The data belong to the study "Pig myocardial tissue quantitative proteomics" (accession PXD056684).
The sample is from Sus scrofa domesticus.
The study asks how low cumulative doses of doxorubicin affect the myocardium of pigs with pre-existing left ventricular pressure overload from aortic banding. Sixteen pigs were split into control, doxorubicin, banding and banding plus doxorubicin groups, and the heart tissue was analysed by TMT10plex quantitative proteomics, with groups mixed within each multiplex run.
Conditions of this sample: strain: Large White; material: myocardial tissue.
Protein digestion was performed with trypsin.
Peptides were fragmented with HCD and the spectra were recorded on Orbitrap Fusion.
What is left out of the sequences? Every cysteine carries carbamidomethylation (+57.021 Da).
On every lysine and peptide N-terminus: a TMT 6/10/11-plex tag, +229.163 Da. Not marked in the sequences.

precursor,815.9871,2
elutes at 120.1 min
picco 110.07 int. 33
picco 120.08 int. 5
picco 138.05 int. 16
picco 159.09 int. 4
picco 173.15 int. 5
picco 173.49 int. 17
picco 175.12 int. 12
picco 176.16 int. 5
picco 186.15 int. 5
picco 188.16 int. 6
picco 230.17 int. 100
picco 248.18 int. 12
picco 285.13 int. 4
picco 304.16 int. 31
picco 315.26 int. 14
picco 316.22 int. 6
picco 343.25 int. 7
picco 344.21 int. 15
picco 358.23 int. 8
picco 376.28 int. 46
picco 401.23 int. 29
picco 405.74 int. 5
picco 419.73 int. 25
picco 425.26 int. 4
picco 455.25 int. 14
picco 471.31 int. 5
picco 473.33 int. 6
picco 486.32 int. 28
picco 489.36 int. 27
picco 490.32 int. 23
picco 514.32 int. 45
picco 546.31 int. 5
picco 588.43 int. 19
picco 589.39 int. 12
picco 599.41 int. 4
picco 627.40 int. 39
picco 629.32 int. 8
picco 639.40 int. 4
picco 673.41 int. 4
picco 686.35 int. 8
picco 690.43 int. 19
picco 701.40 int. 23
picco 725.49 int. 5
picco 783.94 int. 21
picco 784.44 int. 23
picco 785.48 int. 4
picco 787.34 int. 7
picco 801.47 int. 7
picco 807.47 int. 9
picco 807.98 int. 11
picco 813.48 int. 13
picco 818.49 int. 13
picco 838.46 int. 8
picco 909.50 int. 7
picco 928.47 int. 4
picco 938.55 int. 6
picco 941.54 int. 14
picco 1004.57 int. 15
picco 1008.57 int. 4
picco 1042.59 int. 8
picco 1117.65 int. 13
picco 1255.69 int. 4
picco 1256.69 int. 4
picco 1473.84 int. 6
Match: NGILWQTVNK (confidence 99%)
Mods: only the fixed ones
Explained intensity: 54%
Bonds covered: 9 of 9
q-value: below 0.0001
Measured neutral mass: 1629.960 Da
Assignments: tag ion (230.17) | y1 (376.28) | b3 (514.32) | b4 (627.40) | b2 (401.23) | a3 (486.32) | y2 (490.32) | y4 (690.43) | y6 (1004.57) | b1 (344.21) | b6 (941.54) | b5 (813.48) | y5 (818.49) | y7 (1117.65) | y3 (589.39) | p-NH3++ iso1 (807.98) | p-NH3++ (807.47) | b7 (1042.59) | y5-NH3 (801.47) | a1 (316.22) | b9 iso1 (1256.69) | a4 (599.41) | y4-NH3 (673.41) | imm(W) (159.09) | b9 (1255.69) | a5 (785.48)